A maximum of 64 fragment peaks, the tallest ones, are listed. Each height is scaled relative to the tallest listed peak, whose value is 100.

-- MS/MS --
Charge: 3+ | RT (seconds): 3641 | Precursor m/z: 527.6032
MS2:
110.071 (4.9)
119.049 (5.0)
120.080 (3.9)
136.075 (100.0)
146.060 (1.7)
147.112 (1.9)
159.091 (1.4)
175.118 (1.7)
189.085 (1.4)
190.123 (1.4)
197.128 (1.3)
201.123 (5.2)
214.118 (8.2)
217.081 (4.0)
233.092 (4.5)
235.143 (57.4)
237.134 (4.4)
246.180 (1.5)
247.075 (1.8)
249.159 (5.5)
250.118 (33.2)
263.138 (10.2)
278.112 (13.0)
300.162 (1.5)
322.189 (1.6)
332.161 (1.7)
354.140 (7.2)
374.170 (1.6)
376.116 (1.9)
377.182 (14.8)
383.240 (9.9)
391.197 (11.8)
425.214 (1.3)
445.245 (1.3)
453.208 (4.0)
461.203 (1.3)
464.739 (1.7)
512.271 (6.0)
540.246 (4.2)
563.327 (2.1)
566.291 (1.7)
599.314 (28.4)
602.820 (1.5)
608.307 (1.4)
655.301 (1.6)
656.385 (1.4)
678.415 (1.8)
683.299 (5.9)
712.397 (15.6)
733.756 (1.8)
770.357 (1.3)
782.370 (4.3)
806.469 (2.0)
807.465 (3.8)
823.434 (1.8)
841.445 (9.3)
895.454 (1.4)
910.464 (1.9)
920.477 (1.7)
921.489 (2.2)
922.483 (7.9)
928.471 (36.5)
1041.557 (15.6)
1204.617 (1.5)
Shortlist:
- YVNYLSELSEHVK	99%
Elemental formula: C72H109N17O23
Precursor error: -0.3 ppm
Intensity explained: 84%
Source protein: Rho GTPase-activating protein 1 (ARHGAP1, Q07960)
Species: Homo sapiens
Neutral mass: 1579.788 Da
Assignments: 110.071 Imm-H, 136.075 Imm-Y, 147.112 y1, 189.085 internal SE-CO, 201.123 internal LS, 214.118 internal VN, 217.081 internal SE, 235.143 a2, 237.134 internal HV, 246.180 y2, 250.118 internal NY-CO, 263.138 b2, 278.112 internal NY, 300.162 y5++, 354.140 internal SEH, 377.182 b3, 383.240 y3, 391.197 internal NYL, 453.208 internal SEHV, 464.739 y8++, 512.271 y9-H2O++, 540.246 b4, 599.314 y5, 602.820 y10++, 712.397 y6, 823.434 y7-H2O, 841.445 y7, 910.464 y8-H2O, 928.471 y8, 1041.557 y9, 1204.617 y10

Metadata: The origin of the sample is Homo sapiens. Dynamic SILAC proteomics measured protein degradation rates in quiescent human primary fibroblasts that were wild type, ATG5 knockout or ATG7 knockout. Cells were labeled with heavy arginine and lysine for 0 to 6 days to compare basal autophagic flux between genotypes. Experimental condition: strain: HCA2-hTert; material: primary fibroblasts; genotype: ATG7 knockout; treatment: heavy SILAC labeling (13C6 Arg, 13C6 Lys); time: 2 days of labeling; medium: SILAC MEM with 15% dialyzed FBS; setting: confluent quiescent culture. Fragmentation = HCD.